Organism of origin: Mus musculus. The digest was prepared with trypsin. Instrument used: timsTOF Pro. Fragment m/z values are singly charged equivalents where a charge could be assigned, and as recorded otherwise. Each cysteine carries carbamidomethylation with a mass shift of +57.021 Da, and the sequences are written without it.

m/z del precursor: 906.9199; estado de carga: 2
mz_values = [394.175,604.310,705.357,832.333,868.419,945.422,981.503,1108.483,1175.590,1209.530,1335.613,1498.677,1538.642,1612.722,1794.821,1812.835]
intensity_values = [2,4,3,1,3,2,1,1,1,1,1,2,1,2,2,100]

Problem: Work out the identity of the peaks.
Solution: 394.175 y3 +SCK; 604.310 y5 +PI; 705.357 y6 +T; 868.419 y7 +Y; 981.503 y8 +I; 1175.590 y10 +GH; 1335.613 y11 +C; 1498.677 y12 +Y; 1612.722 y13 +N; 832.333 b7; 945.422 b8 +I; 1108.483 b9 +Y; 1209.530 b10 +T; 1812.835 parent

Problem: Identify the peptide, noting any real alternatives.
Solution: SLNYCGHIYTPISCK
Probability correct: 99%

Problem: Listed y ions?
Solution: y3, y5, y6, y7, y8, y10, y11, y12 and y13.

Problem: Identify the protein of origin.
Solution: Ubiquitin carboxyl-terminal hydrolase 7 (Usp7, Q6A4J8), residues 699 to 713.

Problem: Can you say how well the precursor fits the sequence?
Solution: Calculated m/z: 906.9240; error: -4.5 ppm.

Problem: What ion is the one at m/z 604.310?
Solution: m/z 604.310, ion y5, the last 5 residues (PISCK), charge 1+.